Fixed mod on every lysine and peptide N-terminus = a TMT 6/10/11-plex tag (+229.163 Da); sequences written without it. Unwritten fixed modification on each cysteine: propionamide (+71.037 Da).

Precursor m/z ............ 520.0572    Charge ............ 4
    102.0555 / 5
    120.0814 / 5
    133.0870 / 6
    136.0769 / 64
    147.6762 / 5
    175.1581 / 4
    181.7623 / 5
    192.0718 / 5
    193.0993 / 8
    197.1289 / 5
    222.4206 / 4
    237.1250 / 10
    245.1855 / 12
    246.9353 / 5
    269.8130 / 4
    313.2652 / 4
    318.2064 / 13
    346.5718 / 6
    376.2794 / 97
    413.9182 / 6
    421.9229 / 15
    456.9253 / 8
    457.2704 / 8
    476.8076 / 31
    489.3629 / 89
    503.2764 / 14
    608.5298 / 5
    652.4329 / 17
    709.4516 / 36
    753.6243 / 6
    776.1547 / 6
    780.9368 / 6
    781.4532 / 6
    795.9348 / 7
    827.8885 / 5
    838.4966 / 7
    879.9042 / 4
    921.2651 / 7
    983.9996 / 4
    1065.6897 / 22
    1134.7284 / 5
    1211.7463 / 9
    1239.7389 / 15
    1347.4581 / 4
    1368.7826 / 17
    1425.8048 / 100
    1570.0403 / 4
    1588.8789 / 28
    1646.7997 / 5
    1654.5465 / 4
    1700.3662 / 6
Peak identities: b8 (1425.8048) | y1 (376.2794) | y2 (489.3629) | immonium Y (136.0769) | y4 (709.4516) | b4 2+ (476.8076) | b9 (1588.8789) | b5 (1065.6897) | b7 (1368.7826) | y3 (652.4329) | b6 (1239.7389) | b4 3+ (318.2064) | y2 2+ (245.1855) | a6 (1211.7463) | y5 (838.4966) | b6 3+ (413.9182) | immonium E (102.0555)
Shortlist:
1) HLKDICEGYLK (prob. 0.99)
PTMs: only the fixed ones; Precursor mass error: -0.6 ppm; Bonds covered: 7 of 10; Species: Mus musculus; Neutral mass: 2076.200 Da; Residues whose order the peaks leave open: H1-D4

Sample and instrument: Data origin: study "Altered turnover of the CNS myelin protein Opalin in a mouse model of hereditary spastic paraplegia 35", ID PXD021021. The sample analysed here came from Mus musculus. The study asks how loss of fatty acid 2-hydroxylase (FA2H), the cause of spastic paraplegia 35, changes the protein make-up of central nervous system myelin. Brain myelin from wild-type and FA2H knockout mice aged 6, 13 and 17 months was compared by TMT-labelled quantitative proteomics. Experimental condition: material: brain myelin; mixed conditions: wild type and FA2H knockout at 6, 13 and 17 months. The digestion used trypsin. Spectrometer: LTQ Orbitrap Velos. Charge deconvolution was applied to those fragments whose charge was readable.